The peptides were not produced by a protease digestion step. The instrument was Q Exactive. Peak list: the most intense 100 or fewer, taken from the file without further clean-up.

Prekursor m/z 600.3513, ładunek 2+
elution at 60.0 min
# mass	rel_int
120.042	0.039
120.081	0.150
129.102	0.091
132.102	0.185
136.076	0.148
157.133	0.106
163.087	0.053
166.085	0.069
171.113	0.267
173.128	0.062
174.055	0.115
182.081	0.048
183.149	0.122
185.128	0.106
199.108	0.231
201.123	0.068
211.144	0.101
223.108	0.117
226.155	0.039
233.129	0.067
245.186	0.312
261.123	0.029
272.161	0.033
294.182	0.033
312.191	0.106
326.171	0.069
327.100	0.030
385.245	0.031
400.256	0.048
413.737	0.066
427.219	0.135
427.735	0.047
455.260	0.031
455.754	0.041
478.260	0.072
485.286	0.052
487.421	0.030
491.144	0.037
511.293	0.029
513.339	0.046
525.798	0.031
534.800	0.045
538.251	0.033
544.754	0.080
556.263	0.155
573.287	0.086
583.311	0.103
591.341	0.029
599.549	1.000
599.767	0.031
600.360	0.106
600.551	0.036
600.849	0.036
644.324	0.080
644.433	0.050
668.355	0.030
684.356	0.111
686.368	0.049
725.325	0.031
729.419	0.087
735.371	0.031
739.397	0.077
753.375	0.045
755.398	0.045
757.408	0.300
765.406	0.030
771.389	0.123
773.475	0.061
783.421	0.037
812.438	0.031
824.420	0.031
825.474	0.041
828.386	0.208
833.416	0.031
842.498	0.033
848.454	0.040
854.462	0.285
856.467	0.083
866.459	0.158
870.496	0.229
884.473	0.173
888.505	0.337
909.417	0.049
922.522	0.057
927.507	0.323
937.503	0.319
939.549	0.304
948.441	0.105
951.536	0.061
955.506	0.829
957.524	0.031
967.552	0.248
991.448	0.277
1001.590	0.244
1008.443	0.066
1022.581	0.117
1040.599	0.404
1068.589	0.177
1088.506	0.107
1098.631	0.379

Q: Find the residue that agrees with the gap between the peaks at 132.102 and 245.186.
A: The two peaks differ by 113.084; this matches leucine or isoleucine (L/I), residue mass 113.084.

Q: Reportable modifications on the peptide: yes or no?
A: No reportable modification.

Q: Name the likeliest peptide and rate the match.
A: TPLDEKSLALL
Confidence: very strong

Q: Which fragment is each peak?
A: 955.51 is b9; 1040.60 is a10; 1098.63 is y10; 888.51 is y8; 937.50 is b9-H2O; 245.19 is y2; 171.11 is a2; 1001.59 is y9; 199.11 is b2; 870.50 is y8-H2O; 132.10 is y1; 1068.59 is b10; 884.47 is b8; 866.46 is b8-H2O; 556.26 is b5; 427.22 is b4; 771.39 is b7; 183.15 is internal PL-CO; 684.36 is b6; 185.13 is internal LA; 157.13 is internal LA-CO; 312.19 is b3; 583.31 is internal PLDEK; 211.14 is internal PL; 478.26 is b9++; 326.17 is internal PLD; 201.12 is internal SL; 173.13 is internal SL-CO; 773.48 is y7; 644.43 is y6; 400.26 is internal KSLA; 753.38 is b7-H2O; 534.80 is b10++; 272.16 is internal SLA; 538.25 is b5-H2O; 294.18 is b3-H2O; 525.80 is b10-H2O++; 385.25 is internal SLAL; 591.34 is precursor-H2O++